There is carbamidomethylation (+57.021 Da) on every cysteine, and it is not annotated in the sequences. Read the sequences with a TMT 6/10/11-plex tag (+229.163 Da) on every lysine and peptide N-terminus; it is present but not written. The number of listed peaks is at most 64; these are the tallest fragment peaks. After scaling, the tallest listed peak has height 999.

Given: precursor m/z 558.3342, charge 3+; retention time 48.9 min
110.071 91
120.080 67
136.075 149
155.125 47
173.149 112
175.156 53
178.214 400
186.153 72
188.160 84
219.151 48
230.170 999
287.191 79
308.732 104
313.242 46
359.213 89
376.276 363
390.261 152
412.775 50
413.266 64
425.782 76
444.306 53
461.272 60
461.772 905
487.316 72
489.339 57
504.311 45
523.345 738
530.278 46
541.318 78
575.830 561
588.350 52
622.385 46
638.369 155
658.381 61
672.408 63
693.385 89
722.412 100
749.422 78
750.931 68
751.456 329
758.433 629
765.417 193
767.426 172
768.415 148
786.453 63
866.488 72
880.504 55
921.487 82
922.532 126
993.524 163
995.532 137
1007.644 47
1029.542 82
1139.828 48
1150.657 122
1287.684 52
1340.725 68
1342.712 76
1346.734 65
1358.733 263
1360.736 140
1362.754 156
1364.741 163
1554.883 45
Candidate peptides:
  GKYDLDFK	confident
Monoisotopic mass: 1671.9804 Da; Mass error: +0.2 ppm; Matched intensity: 48%; Backbone bonds with an ion: 7 of 7; Observed mass: 1671.981 Da; Peptide ends: one end was not made by the enzyme; Order not shown by the fragments: none
Annotated peaks: 376.276 [y1], 523.345 [y2], 638.369 [y3], 751.456 [y4], 866.488 [y5], 1029.542 [y6], 287.191 [b1], 922.532 [b4], 461.772 [b4^2+], 1150.657 [b6], 575.830 [b6^2+], 120.080 [immonium F], 136.075 [immonium Y], 230.170 [tag ion]

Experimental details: The specimen is from Mus musculus. Experimental condition: run type: fraction series; material: tibialis anterior muscle. Digested with trypsin. Acquisition details: instrument LTQ Orbitrap Elite, fragmentation HCD.